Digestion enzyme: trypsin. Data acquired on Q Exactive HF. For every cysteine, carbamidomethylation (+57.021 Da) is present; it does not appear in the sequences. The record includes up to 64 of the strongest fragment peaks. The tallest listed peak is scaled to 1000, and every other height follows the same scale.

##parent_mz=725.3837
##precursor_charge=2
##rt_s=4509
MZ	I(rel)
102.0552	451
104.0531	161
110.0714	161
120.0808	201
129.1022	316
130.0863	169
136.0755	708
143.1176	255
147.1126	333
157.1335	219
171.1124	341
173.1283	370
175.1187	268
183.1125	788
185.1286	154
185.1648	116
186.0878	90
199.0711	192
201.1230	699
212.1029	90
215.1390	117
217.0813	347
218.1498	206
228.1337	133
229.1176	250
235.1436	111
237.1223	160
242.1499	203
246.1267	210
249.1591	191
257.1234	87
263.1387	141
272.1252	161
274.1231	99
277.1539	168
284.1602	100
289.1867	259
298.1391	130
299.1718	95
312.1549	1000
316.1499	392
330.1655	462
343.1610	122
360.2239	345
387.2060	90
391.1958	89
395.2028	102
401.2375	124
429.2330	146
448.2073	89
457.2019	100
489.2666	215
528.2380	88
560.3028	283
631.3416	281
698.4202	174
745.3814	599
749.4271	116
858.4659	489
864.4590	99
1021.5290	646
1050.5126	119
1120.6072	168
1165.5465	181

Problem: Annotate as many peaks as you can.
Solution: 147.1126 = y1 +K; 218.1498 = y2 +A; 289.1867 = y3 +A; 360.2239 = y4 +A; 489.2666 = y5 +E; 560.3028 = y6 +A; 631.3416 = y7 +A; 745.3814 = y8 +N; 858.4659 = y9 +L; 1021.5290 = y10 +Y; 1120.6072 = y11 +V; 201.1230 = b2 +LS; 330.1655 = b3 +E; 429.2330 = b4 +V; 129.1022 = y1-H2O; 130.0863 = y1-NH3; 183.1125 = b2-H2O; 312.1549 = b3-H2O; 173.1283 = a2; 401.2375 = a4; 186.0878 = internal-NA; 199.0711 = internal-SE-H2O; 217.0813 = internal-SE; 228.1337 = internal-LN; 229.1176 = internal-EV; 235.1436 = internal-VY-CO; 249.1591 = internal-YL-CO; 257.1234 = internal-NAA; 263.1387 = internal-VY; 272.1252 = internal-AAE; 277.1539 = internal-YL; 298.1391 = internal-SEV-H2O; 299.1718 = internal-LNA; 316.1499 = internal-SEV; 343.1610 = internal-AAEA; 391.1958 = internal-YLN; 102.0552 = imm(E); 136.0755 = imm(Y)

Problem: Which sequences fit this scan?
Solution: LSEVYLNAAEAAAK
Reliability: near certain, 99%

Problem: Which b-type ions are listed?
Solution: b2, b3 and b4.

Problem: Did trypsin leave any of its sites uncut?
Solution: Zero.

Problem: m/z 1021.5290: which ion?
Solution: Ion y10 is the peak at m/z 1021.5290: the last 10 residues (YLNAAEAAAK), charge 1+.